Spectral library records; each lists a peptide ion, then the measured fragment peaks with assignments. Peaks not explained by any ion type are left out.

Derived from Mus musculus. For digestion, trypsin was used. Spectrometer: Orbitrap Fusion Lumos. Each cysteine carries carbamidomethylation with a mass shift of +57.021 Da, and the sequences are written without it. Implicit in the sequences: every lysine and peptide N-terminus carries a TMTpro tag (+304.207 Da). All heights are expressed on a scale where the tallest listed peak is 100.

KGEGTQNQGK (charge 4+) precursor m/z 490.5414
305.21 74 whole tag
451.32 100 y1
508.34 48 y2
541.33 9 b5++
619.37 10 y3-NH3
737.52 29 b1
794.54 32 b2
895.58 23 a3
923.58 51 b3
980.60 35 b4
1063.64 11 b5-H2O
Confidence in the match: confident

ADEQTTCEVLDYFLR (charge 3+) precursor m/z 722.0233
120.08 34 immonium F
136.08 19 immonium Y
158.09 7 y1-NH3
175.12 31 y1
201.12 5 int EV-CO
229.12 8 int EV
245.08 5 int DE
262.08 11 int TC
271.18 11 y2-NH3
288.20 11 y2
290.08 18 int CE
305.21 23 whole tag
311.14 6 int YF
376.25 30 b1
389.15 9 int CEV
418.24 6 y3-NH3
435.27 13 y3
491.28 72 b2
592.33 13 a3
598.33 100 y4
602.31 10 b3-H2O
620.32 82 b3
713.36 53 y5
720.38 12 a4
748.38 76 b4
826.44 73 y6
831.41 36 b5-H2O
849.43 30 b5
925.51 54 y7
932.46 34 b6-H2O
950.47 11 b6
1036.54 7 y8-H2O
1054.55 40 y8
1214.58 48 y9
1239.54 6 b8
1315.63 19 y10
1416.68 6 y11
Confidence in the match: confident